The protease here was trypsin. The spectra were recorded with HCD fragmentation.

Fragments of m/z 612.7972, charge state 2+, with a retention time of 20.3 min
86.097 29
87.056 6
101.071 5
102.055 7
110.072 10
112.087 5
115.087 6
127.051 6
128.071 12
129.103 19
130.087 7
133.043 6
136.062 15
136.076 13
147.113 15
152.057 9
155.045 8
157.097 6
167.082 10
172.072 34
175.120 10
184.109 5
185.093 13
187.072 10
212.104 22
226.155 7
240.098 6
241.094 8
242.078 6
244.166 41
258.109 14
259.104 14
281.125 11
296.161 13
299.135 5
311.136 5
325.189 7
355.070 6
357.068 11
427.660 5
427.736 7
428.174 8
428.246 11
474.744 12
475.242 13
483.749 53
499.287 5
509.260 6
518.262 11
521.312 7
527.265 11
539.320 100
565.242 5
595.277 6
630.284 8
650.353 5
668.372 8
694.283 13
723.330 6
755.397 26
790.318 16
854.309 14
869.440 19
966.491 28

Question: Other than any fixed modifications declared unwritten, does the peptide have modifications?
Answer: No.

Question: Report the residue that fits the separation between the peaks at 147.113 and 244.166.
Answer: Spacing 97.053 -> proline (P), residue mass 97.053.

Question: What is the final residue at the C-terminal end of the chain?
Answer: Lysine, K.

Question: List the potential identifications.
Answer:
1) GNSPNSEPPTPK (confident, 99%)

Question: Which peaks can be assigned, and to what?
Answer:
  87.056 Imm-N
  102.055 Imm-E
  129.103 y1-H2O
  130.087 y1-NH3
  147.113 y1
  155.045 b2-NH3
  157.097 internal SP-CO
  167.082 internal SP-H2O
  172.072 b2
  184.109 internal PN-CO
  185.093 internal SP
  212.104 internal PN
  226.155 y2-H2O
  241.094 b3-H2O
  242.078 b3-NH3
  244.166 y2
  259.104 b3
  281.125 internal NSP-H2O
  296.161 internal PPT
  299.135 internal NSP
  474.744 y9-H2O²⁺
  475.242 y9-H2O²⁺ 13C
  483.749 y9²⁺
  518.262 y10-H2O²⁺
  521.312 y5-H2O
  527.265 y10²⁺
  539.320 y5
  650.353 y6-H2O
  755.397 y7
  869.440 y8
  966.491 y9

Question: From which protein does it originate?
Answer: Protein PRRC2A (PRRC2A, P48634), residues 378 to 389.